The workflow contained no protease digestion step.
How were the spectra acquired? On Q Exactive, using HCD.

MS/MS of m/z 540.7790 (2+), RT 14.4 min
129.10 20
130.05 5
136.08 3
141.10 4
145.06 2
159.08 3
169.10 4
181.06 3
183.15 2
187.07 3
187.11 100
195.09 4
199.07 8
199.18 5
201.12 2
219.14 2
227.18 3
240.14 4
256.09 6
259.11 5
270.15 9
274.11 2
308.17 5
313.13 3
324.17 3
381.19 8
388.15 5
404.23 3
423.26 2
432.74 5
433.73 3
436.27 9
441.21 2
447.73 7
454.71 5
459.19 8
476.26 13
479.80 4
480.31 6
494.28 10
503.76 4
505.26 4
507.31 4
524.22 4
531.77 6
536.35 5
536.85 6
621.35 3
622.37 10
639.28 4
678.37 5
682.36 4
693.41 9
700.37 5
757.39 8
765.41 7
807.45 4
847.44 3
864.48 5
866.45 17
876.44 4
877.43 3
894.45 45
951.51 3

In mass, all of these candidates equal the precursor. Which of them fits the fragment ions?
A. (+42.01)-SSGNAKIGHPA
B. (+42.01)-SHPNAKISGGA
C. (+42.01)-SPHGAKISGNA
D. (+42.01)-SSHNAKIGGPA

(+42.01)-SSGNAKIGHPA, choice A.

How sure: 0.99
Fragment assignments: 187.11: y2, 894.45: b9, 866.45: a9, 476.26: y10^2+, 494.28: y5, 622.37: y6, 693.41: y7, 436.27: internal KIGH, 199.07: b2-H2O, 459.19: b5, 381.19: y4, 757.39: b8, 447.73: b9^2+, 531.77: precursor-H2O^2+, 256.09: b3-H2O, 388.15: b4, 259.11: internal SGN, 864.48: y9, 308.17: internal IGH, 432.74: y9^2+, 700.37: b7, 130.05: b1, 682.36: b7-H2O, 169.10: y2-H2O, 195.09: internal GH, 807.45: y8, 876.44: b9-H2O, 877.43: b9-NH3, 951.51: y10, 847.44: y9-NH3, 404.23: y8^2+, 324.17: y3, 145.06: internal SG, 274.11: b3